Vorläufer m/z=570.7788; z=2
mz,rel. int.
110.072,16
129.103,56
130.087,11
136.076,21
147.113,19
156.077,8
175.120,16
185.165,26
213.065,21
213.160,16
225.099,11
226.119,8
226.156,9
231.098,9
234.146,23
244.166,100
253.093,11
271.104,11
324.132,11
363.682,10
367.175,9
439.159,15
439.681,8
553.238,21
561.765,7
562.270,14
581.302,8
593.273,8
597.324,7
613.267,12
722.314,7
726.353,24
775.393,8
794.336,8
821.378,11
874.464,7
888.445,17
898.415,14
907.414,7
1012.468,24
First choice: KNADDSYLSK, probability 0.99
PTMs: none
Elemental formula: C48H77N13O19
Mass error: -2.5 ppm
Explained intensity: 35%
Bond coverage: 6 of 9
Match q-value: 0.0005
Source protein: Uncharacterized protein LOC100009654 (wu:fb58f07, A2RV44)
Residues: 183-192
Protein's organism: Danio rerio
Observed mass: 1139.543 Da
Residues whose order the peaks leave open: A3-D5, S6-Y7
Peak annotations: y1 at 147.113; y2 at 234.146; y5 at 597.324; y8 at 898.415; y9 at 1012.468; b7 at 794.336; b8 at 907.414; y1-H2O at 129.103; y1-NH3 at 130.087; b2-NH3 at 226.119; b6-H2O at 613.267; precursor-NH3 2+ at 562.270; immonium Y at 136.076

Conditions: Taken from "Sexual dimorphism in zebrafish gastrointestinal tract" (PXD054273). Source organism: Danio rerio. The sample: material: gastrointestinal tract. Digestion of the proteins employed trypsin. Fragmentation by HCD; spectra measured on Q Exactive HF.